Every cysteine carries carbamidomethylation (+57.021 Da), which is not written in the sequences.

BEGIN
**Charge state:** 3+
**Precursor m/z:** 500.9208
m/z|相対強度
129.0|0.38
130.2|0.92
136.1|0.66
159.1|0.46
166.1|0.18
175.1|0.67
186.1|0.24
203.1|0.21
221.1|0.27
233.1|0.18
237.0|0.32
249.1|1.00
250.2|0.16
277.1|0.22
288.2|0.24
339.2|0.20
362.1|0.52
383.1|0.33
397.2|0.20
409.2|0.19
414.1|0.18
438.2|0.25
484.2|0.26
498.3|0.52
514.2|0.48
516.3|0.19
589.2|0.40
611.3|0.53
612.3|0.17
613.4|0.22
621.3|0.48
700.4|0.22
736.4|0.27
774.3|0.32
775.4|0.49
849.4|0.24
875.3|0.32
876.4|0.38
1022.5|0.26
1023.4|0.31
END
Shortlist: {"TTYLFTYLDAHR": 0.99}
Modifications: none
Monoisotopic mass: 1499.7409 Da
Error: -0.2 ppm
Intensity explained: 32%
Protein match: FAD dependent oxidoreductase (Tery_0494, Q118X4)
Residues: 261-272
Precursor neutral mass: 1499.741 Da
Order not fixed by the main ion series: Y3-L4, A10-H11
Peak assignments: 175.1 y1 | 383.1 y3 | 498.3 y4 | 611.3 y5 | 774.3 y6 | 875.3 y7 | 438.2 y7++ | 1022.5 y8 | 700.4 y11++ | 203.1 b2 | 136.1 Y immonium | 612.3 y5 isotope

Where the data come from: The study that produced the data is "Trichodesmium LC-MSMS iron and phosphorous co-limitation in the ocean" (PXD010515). The sample under study is from Trichodesmium erythraeum IMS101. Recorded for this sample: strain: IMS101. The proteins underwent trypsin digestion. The instrument used was Orbitrap Fusion. Fragment m/z values are accurate only to about 0.5.